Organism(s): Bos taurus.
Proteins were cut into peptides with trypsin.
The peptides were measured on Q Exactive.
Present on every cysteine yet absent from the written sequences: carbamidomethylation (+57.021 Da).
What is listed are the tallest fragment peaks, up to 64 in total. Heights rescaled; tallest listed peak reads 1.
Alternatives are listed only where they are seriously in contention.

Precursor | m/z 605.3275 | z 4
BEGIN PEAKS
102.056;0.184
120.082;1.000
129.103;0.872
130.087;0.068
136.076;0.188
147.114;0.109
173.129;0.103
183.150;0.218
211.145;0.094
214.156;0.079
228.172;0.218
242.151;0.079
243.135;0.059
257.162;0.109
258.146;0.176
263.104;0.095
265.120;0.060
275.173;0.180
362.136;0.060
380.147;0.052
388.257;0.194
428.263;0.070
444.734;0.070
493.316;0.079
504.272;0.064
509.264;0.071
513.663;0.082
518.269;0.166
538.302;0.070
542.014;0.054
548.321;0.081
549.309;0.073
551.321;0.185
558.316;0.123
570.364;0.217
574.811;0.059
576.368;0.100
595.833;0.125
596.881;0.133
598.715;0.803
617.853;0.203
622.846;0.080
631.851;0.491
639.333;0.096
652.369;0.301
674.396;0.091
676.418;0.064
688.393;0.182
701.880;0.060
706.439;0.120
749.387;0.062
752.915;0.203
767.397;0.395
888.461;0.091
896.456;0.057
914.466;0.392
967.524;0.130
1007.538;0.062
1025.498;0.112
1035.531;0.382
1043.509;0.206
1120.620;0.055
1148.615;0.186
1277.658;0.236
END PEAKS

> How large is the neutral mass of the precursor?
Result 2417.281 Da; calc: (m/z − 1.00728) × 4.

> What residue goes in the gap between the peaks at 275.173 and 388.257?
With a residue mass of 113.084, leucine or isoleucine (L/I) matches the gap of 113.084.

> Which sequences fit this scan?
KVPTVSRPYSFIEFDTYIQK
Match confidence: 0.99

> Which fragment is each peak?
  102.056 imm E
  120.082 imm F
  129.103 y1-H2O
  130.087 y1-NH3
  136.076 imm Y
  147.114 y1
  211.145 b2-NH3
  214.156 IQ-CO internal
  228.172 b2
  242.151 IQ internal
  243.135 IE internal
  257.162 y2-H2O
  258.146 y2-NH3
  263.104 FD internal
  265.120 TY internal
  275.173 y2
  362.136 DTY-H2O internal
  380.147 DTY internal
  388.257 y3
  549.309 b10-H2O++
  551.321 y4
  558.316 b10++
  622.846 b11-H2O++
  631.851 b11++
  652.369 y5
  688.393 b12++
  749.387 y6-H2O
  752.915 b13++
  767.397 y6
  896.456 y7-H2O
  914.466 y7
  1025.498 y8-H2O
  1043.509 y8

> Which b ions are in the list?
b2, b10, b11, b12 and b13.

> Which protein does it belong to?
Vesicle-trafficking protein SEC22b (SEC22B, F1MLE8), residues 102 to 121.

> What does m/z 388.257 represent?
Peak at m/z 388.257, assigned y3: the last 3 residues (IQK), charge 1+.